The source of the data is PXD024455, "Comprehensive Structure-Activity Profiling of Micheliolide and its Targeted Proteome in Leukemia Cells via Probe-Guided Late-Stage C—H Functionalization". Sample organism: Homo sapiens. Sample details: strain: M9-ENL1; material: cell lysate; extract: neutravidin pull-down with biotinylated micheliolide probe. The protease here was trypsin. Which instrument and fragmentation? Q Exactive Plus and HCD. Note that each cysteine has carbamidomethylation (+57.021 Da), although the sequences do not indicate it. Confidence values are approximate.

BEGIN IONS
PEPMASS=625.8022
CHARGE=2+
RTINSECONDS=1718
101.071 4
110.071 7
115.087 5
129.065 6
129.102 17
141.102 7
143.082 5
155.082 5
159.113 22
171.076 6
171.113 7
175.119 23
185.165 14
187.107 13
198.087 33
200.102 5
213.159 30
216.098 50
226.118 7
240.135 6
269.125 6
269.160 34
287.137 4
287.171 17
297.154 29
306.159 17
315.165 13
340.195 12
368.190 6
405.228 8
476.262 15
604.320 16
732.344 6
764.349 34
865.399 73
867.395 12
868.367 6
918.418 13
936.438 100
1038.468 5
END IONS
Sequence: AGSVATCQAVMR (high)
Elemental formula: C49H87N17O17S2 | Theoretical neutral mass: 1249.5907 Da | Error: -0.7 ppm | Explained intensity: 72% | Bonds covered: 10 of 11 | Organism: Homo sapiens | Order taken from the database: A1-G2
Peak labels: 175.119 y1; 306.159 y2; 405.228 y3; 476.262 y4; 604.320 y5; 764.349 y6; 865.399 y7; 936.438 y8; 129.065 b2; 216.098 b3; 315.165 b4; 918.418 y8-H2O; 198.087 b3-H2O; 297.154 b4-H2O; 368.190 b5-H2O; 101.071 a2; 287.171 a4; 159.113 int SV-CO; 171.113 int VA; 187.107 int SV; 200.102 int QA